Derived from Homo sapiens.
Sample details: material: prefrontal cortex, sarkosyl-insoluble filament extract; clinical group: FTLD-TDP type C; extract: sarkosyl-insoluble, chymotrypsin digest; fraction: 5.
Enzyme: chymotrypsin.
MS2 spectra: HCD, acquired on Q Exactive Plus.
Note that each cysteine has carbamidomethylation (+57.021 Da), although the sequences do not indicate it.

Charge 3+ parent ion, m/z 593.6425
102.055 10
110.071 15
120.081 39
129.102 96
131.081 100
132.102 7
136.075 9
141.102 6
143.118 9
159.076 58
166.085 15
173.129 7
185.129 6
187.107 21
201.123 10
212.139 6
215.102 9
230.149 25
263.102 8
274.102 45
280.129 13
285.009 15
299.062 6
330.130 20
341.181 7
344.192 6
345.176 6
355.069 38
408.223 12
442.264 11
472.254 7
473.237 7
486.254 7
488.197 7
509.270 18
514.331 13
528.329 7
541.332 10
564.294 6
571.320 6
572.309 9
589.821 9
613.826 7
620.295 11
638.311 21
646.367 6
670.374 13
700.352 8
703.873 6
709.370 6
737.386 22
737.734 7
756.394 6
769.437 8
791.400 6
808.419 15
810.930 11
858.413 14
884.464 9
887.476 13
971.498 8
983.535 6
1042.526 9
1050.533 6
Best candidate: SADVDIKELAVETKNF
Reliability: 99%
PTMs: none; Formula: C78H127N19O28; Monoisotopic mass: 1777.9098 Da; Precursor error: -2.3 ppm; Bond coverage: 14 of 15; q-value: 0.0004; Species: Homo sapiens
Peak assignments:
y1 166.085
y2 280.129
y3 408.223
y4 509.270
y5 638.311
y6 737.386
y7 808.419
y9 1050.533
y10++ 589.821
y11++ 646.367
y12++ 703.873
y14++ 810.930
b2 159.076
b3 274.102
b5 488.197
b8 858.413
b9 971.498
b9++ 486.254
b10 1042.526
y2-NH3 263.102
y5-H2O 620.295
y7-NH3 791.400
a2 131.081
internal LA 185.129
internal DV-CO 187.107
internal TK-H2O 212.139
internal DV 215.102
internal TK 230.149
internal DVD 330.130
internal TKN 344.192
internal KELA 442.264
internal ETKN 473.237
Imm-E 102.055
Imm-F 120.081